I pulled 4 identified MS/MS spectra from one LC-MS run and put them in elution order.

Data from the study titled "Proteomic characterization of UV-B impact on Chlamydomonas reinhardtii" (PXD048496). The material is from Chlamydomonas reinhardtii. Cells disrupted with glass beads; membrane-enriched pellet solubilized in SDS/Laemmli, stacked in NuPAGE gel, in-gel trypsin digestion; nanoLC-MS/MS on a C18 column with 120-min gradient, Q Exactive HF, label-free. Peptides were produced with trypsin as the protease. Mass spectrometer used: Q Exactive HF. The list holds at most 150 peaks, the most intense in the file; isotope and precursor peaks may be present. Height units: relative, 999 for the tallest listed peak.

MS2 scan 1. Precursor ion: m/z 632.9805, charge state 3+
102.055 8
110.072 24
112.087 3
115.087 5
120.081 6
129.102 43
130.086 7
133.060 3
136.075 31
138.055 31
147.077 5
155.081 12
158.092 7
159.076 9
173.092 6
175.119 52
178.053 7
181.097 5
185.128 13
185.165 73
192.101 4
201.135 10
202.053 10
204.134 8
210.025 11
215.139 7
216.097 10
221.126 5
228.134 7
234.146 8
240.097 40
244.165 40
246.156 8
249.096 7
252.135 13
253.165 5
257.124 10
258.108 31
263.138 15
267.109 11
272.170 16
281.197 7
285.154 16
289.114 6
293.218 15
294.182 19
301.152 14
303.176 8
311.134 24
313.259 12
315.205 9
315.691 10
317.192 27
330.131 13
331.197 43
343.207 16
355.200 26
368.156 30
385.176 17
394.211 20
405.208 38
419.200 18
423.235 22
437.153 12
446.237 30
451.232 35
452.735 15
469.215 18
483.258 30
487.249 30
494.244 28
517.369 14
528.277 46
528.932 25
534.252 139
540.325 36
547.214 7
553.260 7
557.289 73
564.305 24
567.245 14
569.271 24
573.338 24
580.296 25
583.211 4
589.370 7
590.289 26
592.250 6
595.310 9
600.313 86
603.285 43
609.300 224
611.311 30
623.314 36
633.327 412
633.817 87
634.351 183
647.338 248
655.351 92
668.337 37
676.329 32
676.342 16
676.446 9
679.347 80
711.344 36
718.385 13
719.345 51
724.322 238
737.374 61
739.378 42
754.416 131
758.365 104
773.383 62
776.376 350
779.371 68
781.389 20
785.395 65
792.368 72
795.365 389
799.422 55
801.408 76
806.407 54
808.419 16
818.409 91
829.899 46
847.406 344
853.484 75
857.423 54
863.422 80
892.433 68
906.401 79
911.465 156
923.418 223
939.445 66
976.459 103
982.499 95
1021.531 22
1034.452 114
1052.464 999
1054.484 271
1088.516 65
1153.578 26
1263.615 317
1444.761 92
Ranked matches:
1) LAEHLDKNEAELETER: near certain
Intensity explained: 20%
Protein: Uncharacterized protein (CHLRE_06g255100v5, A0A2K3DMB8)
Residues: 507-522
Species: Chlamydomonas reinhardtii
Order taken from the database: E3-H4, K7-N8, T14-E15
Ion assignments: 102.055 [E immonium]; 110.072 [H immonium]; 112.087 [R-NH3 immonium]; 158.092 [y1-NH3]; 175.119 [y1]; 185.128 [b2]; 330.131 [internal EAE]; 405.208 [y3]; 423.235 [a4]; 451.232 [b4]; 452.735 [b8-NH3 2+]; 534.252 [y4]; 564.305 [b5]; 647.338 [y5]; 679.347 [b6]; 758.365 [y6-H2O]; 776.376 [y6]; 847.406 [y7]; 892.433 [y15 2+]; 976.459 [y8]
Probable second peptide in the scan: LVEQADYEAAR/2 at m/z 632.81, with 246.156 [y2]; 317.192 [y3]; 446.237 [y4]; 609.300 [y5]; 724.322 [y6]; 795.365 [y7]; 923.418 [y8]; 1052.464 [y9]

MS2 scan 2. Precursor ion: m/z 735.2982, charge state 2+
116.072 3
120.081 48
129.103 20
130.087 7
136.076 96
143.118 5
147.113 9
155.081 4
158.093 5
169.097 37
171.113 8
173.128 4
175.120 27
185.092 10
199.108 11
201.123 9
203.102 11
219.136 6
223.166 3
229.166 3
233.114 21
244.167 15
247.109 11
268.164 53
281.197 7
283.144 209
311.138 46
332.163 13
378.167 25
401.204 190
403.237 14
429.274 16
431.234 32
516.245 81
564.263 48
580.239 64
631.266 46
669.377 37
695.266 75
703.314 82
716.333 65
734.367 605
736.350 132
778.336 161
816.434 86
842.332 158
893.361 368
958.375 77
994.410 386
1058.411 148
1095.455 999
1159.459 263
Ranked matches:
1) FYTTDFDEM(ox)ER: near certain
Intensity explained: 65%
Order taken from the database: F1-Y2, T4-D5, E8-E10
Ion assignments: 120.081 [F immonium]; 136.076 [Y immonium]; 158.093 [y1-NH3]; 175.120 [y1]; 283.144 [a2]; 311.138 [b2]; 516.245 [y4-CH4SO]; 580.239 [y4]; 631.266 [y5-CH4SO]; 695.266 [y5]; 778.336 [y6-CH4SO]; 842.332 [y6]; 893.361 [y7-CH4SO]; 994.410 [y8-CH4SO]; 1058.411 [y8]; 1095.455 [y9-CH4SO]; 1159.459 [y9]

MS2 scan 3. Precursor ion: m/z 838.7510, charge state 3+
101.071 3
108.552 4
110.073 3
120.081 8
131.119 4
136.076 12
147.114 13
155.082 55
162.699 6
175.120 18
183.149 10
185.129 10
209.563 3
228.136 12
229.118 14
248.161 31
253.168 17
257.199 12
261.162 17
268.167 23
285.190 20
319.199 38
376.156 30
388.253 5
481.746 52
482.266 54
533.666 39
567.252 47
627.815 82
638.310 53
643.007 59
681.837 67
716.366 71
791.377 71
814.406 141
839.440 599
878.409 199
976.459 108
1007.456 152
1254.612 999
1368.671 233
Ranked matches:
1) GPLQNLSDHLANPGTNNAFAYATK: very likely
Intensity explained: 48%
Protein: Chlorophyll a-b binding protein, chloroplastic (LhcII-4, Q93VE0)
Residues: 229-252
Species: Chlamydomonas reinhardtii
Order taken from the database: G1-P2, Q4-H9, L10-A11, P13-A20
Ion assignments: 101.071 [Q immonium]; 110.073 [H immonium]; 120.081 [F immonium]; 136.076 [Y immonium]; 147.114 [y1]; 155.082 [b2]; 185.129 [internal LA]; 228.136 [internal NL]; 248.161 [y2]; 268.167 [b3]; 319.199 [y3]; 481.746 [b9 2+]; 482.266 [y4]; 627.815 [y12 2+]; 1254.612 [y12]; 1368.671 [y13]

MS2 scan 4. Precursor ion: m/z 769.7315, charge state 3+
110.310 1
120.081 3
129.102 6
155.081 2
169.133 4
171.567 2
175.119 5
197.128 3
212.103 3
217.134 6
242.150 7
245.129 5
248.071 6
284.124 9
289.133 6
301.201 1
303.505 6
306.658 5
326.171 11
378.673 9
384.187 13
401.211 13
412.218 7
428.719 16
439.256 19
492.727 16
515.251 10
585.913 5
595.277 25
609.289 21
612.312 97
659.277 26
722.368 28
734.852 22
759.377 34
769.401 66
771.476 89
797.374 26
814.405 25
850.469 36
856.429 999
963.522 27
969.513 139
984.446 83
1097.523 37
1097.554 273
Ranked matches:
1) SC(cam)KPGEPVELLQLPFPNPER: very likely
Intensity explained: 85%
Order taken from the database: S1-C2, K3-E6, V8-E9, P18-E19
Ion assignments: 120.081 [F immonium]; 155.081 [internal PG]; 169.133 [internal PV-CO]; 175.119 [y1]; 197.128 [internal PV]; 212.103 [internal PN]; 217.134 [internal PF-CO]; 242.150 [internal LQ]; 245.129 [internal PF]; 248.071 [b2]; 284.124 [internal PGE]; 289.133 [internal C(cam)K]; 306.658 [y5 2+]; 326.171 [internal EPV]; 378.673 [b7 2+]; 384.187 [y3-NH3]; 401.211 [y3]; 412.218 [internal KPGE]; 428.719 [y7 2+]; 439.256 [internal PVEL]; 492.727 [b9 2+]; 515.251 [y4]; 595.277 [y5-NH3]; 609.289 [internal PGEPVE]; 612.312 [y5]; 659.277 [b6]; 759.377 [y6]; 856.429 [y7]; 969.513 [y8]; 984.446 [b9]; 1097.523 [b10]; 1097.554 [y9]